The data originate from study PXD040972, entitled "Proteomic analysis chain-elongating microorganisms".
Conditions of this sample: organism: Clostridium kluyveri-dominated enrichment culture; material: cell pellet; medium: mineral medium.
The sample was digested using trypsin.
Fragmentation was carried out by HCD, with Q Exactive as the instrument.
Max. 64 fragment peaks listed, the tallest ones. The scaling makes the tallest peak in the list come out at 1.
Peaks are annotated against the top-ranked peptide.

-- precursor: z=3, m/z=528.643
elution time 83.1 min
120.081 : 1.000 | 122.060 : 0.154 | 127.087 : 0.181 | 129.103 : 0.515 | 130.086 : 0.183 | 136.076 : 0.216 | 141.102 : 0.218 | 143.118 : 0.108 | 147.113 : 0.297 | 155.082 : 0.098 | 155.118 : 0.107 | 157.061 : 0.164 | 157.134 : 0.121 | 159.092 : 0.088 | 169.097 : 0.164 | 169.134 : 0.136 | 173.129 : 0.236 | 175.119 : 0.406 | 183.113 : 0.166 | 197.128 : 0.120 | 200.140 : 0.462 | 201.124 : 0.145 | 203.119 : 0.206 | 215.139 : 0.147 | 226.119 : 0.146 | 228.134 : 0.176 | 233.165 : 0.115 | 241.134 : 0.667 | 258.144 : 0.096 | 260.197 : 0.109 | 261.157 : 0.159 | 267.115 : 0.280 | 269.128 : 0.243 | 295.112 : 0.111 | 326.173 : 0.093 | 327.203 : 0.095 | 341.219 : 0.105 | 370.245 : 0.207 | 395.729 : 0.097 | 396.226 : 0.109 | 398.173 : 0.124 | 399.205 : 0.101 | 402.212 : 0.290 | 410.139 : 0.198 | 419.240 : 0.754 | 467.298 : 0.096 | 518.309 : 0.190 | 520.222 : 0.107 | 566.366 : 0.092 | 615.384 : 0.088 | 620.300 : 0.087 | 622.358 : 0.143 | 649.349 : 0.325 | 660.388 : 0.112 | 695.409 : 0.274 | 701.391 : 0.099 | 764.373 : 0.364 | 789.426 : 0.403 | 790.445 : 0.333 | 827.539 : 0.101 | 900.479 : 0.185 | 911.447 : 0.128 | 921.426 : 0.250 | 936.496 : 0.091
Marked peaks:
m/z 147.113: y1+
m/z 261.157: y2+
m/z 622.358: y5+
m/z 790.445: y7+
m/z 395.729: y7++
m/z 200.140: b2+
m/z 370.245: b4+
m/z 467.298: b5+
m/z 566.366: b6+
m/z 695.409: b7+
m/z 129.103: y1-H2O+
m/z 130.086: y1-NH3+
m/z 183.113: b2-NH3+
m/z 120.081: b3-H2O++
m/z 326.173: int PVE
Possible identities:
* KAGIPVEVPAFTLNK (98%)
Formula: C74H122N18O20
Theoretical neutral mass: 1582.9083 Da
Bond coverage: 9 of 14
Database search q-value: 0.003
Observed mass: 1582.907 Da
Order not shown by the fragments: K1-A2, G3-I4, P9-A10, F11-L13